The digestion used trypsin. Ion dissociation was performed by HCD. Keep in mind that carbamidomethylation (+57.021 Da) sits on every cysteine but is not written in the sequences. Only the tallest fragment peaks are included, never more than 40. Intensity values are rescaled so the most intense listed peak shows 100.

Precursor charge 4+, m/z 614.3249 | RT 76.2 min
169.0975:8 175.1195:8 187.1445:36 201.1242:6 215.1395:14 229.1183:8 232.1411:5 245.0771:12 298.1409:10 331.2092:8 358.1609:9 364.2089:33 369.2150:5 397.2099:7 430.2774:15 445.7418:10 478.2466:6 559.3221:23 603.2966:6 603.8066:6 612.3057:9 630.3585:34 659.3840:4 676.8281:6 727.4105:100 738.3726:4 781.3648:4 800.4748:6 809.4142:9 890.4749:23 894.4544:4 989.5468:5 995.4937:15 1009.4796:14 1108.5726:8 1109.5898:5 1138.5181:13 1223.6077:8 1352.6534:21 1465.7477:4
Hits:
1) TLTAVHDAWLDELVYPAEVVGR [0.99]
Theoretical neutral mass: 2453.2591 Da | Mass error: +4.6 ppm | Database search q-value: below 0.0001
Identified fragments: 175.1195 (y(1)), 232.1411 (y(2)), 331.2092 (y(3)), 430.2774 (y(4)), 559.3221 (y(5)), 630.3585 (y(6)), 727.4105 (y(7)), 364.2089 (y(7)(2+)), 890.4749 (y(8)), 445.7418 (y(8)(2+)), 989.5468 (y(9)), 215.1395 (b(2)), 738.3726 (b(7)), 809.4142 (b(8)), 995.4937 (b(9)), 1108.5726 (b(10)), 1223.6077 (b(11)), 612.3057 (b(11)(2+)), 1352.6534 (b(12)), 676.8281 (b(12)(2+)), 1465.7477 (b(13)), 369.2150 (b(4)-H2O), 603.2966 (b(11)-H2O(2+)), 187.1445 (a(2)), 169.0975 (internal PA), 201.1242 (internal LD-CO), 229.1183 (internal LD), 245.0771 (internal DE), 298.1409 (internal PAE), 358.1609 (internal LDE), 397.2099 (internal PAEV)